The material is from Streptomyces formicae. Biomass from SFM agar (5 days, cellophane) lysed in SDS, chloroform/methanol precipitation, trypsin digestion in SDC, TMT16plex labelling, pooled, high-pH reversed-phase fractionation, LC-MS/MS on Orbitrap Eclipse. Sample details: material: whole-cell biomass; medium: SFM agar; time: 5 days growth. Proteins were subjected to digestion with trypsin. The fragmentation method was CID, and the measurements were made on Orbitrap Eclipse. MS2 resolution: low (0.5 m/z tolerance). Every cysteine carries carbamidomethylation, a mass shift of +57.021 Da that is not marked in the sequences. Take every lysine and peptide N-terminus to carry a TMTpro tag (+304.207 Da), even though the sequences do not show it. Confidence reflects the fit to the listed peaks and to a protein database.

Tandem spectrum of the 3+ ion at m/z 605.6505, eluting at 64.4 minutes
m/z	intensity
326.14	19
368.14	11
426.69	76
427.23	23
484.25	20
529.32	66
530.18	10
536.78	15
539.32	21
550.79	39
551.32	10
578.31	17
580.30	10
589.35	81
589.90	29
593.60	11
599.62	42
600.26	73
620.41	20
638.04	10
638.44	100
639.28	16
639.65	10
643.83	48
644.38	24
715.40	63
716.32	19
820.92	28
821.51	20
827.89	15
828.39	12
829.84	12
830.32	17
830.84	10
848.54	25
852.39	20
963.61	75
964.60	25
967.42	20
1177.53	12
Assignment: FSVPLDHDAPAGER (99%)
Monoisotopic mass: 1813.9284 Da | Matched intensity: 74% | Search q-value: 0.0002
Peak annotations: y8++ = 426.69, y9++ = 484.25, y5 = 529.32, y5 isotope = 530.18, b2 = 539.32, b7++ = 550.79, y11-H2O++ = 580.30, y11++ = 589.35, y6 = 600.26, b3-H2O = 620.41, b3 = 638.44, b3 isotope = 639.28, b9++ = 643.83, y7 = 715.40, y7 isotope = 716.32, b13++ = 820.92, b5 = 848.54, y8 = 852.39, b6 = 963.61, b6 isotope = 964.60, y9 = 967.42, y11 = 1177.53